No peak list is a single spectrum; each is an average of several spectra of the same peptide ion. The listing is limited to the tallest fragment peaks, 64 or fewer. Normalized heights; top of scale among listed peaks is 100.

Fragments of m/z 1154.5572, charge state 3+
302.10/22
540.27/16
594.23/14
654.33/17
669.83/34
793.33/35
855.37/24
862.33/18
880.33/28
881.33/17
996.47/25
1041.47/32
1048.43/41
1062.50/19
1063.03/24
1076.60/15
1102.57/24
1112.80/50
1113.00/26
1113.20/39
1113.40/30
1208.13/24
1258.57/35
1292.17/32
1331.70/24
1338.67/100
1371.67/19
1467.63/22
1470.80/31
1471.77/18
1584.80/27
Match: DWYEQASPAPLLVNPEALEPSLSVNGSDGMFK
Match confidence: 0.90
Modifications: none
Calculated monoisotopic mass: 3460.6497 Da
Assignments: {"b(2)": 302.10, "b(4)": 594.23, "y(13)++": 669.83, "b(6)": 793.33, "y(8)": 855.37, "b(7)-H2O": 862.33, "b(7)": 880.33, "b(7) iso1": 881.33, "y(19)++": 996.47, "y(10)": 1041.47, "b(9)": 1048.43, "b(19)++": 1062.50, "y(21)++": 1102.57, "b(11)": 1258.57, "y(13)": 1338.67, "b(12)": 1371.67, "y(14)": 1467.63, "b(13)": 1470.80, "b(13) iso1": 1471.77, "b(14)": 1584.80}

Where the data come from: Sample organism: Rattus norvegicus. Fragmentation used: CID. Fragment masses are of low resolution, good to about 0.5 m/z.